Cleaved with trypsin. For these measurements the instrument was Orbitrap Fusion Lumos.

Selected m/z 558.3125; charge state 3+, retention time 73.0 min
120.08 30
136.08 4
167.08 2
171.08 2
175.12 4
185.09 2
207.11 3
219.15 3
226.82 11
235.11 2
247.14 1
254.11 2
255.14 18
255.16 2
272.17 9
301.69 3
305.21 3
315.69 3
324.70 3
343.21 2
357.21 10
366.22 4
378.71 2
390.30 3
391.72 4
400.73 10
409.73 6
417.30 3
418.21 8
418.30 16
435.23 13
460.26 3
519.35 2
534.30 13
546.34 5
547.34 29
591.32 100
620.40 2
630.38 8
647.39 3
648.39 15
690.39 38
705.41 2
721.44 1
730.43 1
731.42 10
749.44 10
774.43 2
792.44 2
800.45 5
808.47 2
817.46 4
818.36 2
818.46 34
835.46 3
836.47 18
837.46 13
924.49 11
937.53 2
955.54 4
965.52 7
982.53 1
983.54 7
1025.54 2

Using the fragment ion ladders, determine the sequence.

The neutral mass of the precursor (m/z 558.3125, 3+) is 1671.916 Da.

With water plus a proton (19.018) as the starting point, the y ladder from the C-terminus reads:
y1 175.12: +156.10 = R
y2 272.17: +97.05 = P
y3 435.23: +163.06 = Y
y4 534.30: +99.07 = V
y5 591.32: +57.02 = G
y6 690.39: +99.07 = V
y7 837.46: +147.07 = F
y8 924.49: +87.03 = S
y9 1025.54: +101.05 = T
Interval from the last y ion to the full peptide (MH+): 647.38 = an unresolved gap

b ions in order from the N-terminus, measured from a proton (1.007):
b1 418.30: +417.29 = L/I with the terminal +304.21
b2 547.34: +129.04 = E
b3 648.39: +101.05 = T
b4 749.44: +101.05 = T
b5 836.47: +87.03 = S
b6 983.54: +147.07 = F

The peptide matched here is [TMTpro]-LETTSFVGVYPR; its mass is calculated as 1671.916 Da. The masses do not tell L from I, so that choice is not read from the ladders.

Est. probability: 99%
Interpreted peaks:
591.32,y5
690.39,y6
818.46,b5-H2O
120.08,imm(F)
547.34,b2
255.14,y2-NH3
836.47,b5
418.30,b1
648.39,b3
837.46,y7
435.23,y3
534.30,y4
924.49,y8
731.42,b4-H2O
749.44,b4
272.17,y2
418.21,y3-NH3
630.38,b3-H2O
965.52,b6-H2O
983.54,b6
955.54,a6
175.12,y1
136.08,imm(Y)
207.11,int(SF-CO)
219.15,int(FV-CO)
390.30,a1
305.21,intact tag
519.35,a2
808.47,a5
1025.54,y9
235.11,int(SF)
620.40,a3
247.14,int(FV)
721.44,a4